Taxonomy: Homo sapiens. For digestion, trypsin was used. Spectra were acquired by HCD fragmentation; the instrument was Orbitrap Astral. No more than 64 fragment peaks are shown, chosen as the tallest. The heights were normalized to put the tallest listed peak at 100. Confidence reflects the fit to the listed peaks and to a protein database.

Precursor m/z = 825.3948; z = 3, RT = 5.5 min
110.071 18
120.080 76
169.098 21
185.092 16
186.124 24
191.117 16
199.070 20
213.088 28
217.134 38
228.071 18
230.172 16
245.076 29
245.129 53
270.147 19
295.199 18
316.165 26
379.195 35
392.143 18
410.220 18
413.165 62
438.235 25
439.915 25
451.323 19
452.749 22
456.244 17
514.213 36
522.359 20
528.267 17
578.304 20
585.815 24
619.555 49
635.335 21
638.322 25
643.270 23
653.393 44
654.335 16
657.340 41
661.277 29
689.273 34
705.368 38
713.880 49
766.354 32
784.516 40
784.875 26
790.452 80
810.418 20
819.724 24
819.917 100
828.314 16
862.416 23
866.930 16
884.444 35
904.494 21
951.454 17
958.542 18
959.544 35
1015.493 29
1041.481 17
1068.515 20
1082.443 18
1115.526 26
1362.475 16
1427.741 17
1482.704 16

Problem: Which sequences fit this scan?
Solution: FPAEDEFPDLSAHNNHMAK[TMTpro]
Confidence: 0.99

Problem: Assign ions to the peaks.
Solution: 110.071 = immonium H, 120.080 = immonium F, 169.098 = internal PA, 185.092 = internal PD-CO, 213.088 = internal PD, 217.134 = a2, 245.076 = internal ED, 245.129 = b2, 316.165 = b3, 392.143 = internal DEF, 413.165 = internal PAED, 451.323 = y1, 452.749 = y5++, 522.359 = y2, 578.304 = y7++, 653.393 = y3, 657.340 = y9++, 661.277 = a6, 689.273 = b6, 705.368 = y10-NH3++, 713.880 = y10++, 790.452 = y4, 819.724 = p-NH3+++, 819.917 = y12++, 884.444 = y13-H2O++, 904.494 = y5, 1015.493 = y15++, 1115.526 = y17++

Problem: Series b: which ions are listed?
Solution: b2, b3 and b6.